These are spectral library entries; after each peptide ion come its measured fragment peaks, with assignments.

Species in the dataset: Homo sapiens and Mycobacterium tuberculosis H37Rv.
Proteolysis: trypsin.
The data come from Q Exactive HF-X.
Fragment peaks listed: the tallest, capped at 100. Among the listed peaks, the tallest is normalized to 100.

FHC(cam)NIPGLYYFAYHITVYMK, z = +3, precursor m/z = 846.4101
101.0710	16	?
102.0550	14	?
104.0530	14	M immonium
110.0720	36	H immonium
115.0870	5	?
119.0490	5	?
120.0810	98	F immonium
129.0660	4	?
129.1020	60	y(1)-H2O
130.0650	5	?
130.0860	23	y(1)-NH3
136.0760	100	Y immonium
141.1020	5	?
143.1180	20	internal GL-CO
147.1130	34	y(1)
155.0810	10	internal PG
157.1330	6	?
159.0920	21	?
159.1120	5	?
166.0610	9	?
169.1330	6	?
171.1130	15	internal GL
173.1280	5	internal TV-CO
175.1190	19	?
183.1490	5	internal IP-CO
185.0920	4	?
185.1280	6	?
185.1650	8	?
187.1080	8	?
191.1180	5	internal FA-CO
197.1280	5	?
199.1070	4	?
199.1810	4	?
200.1390	7	internal NI-CO
201.1230	9	internal TV
211.1440	5	internal IP
212.1180	4	?
213.1600	5	?
219.1130	6	internal FA
219.1490	5	?
226.1180	4	?
226.1550	7	?
227.1030	4	?
228.1340	5	internal NI
231.1130	8	?
235.1070	4	internal AY
235.1440	11	internal VY-CO
244.1650	22	?
245.0770	4	?
247.1440	5	?
249.1230	7	?
249.1600	4	?
251.1030	5	?
257.1390	9	a(2)
263.1030	4	?
263.1390	10	internal VY
268.1080	11	?
268.1650	11	internal IPG
275.0810	15	internal C(cam)N
276.0470	5	?
276.1700	4	?
278.1530	8	y(2)
284.1240	6	?
284.1970	9	?
285.1350	37	b(2)
299.1390	4	?
299.1710	7	?
310.1760	4	?
341.2180	19	?
388.1650	7	internal C(cam)NI
392.1440	4	?
403.2340	5	?
413.2140	4	?
431.2300	4	internal PGLY
441.2180	7	y(3)
445.1650	8	b(3)
496.2400	6	?
559.2070	7	b(4)
641.3320	7	y(5)
644.2970	6	a(5)
672.2920	16	b(5)
712.4350	7	?
743.8380	10	?
754.4170	6	y(6)
795.3800	4	?
826.3600	4	b(7)
836.8750	4	?
891.4810	6	y(7)
933.9690	4	?
939.4520	6	b(8)
1054.5420	5	y(8)
1102.5150	4	b(9)
1103.5150	5	b(9) M+1
1125.5760	5	y(9)
1126.5890	6	y(9) M+1
1273.6530	5	?
1279.7350	8	?
1343.6440	6	?
1436.7180	4	?
1486.6670	10	?
ID confidence: 99%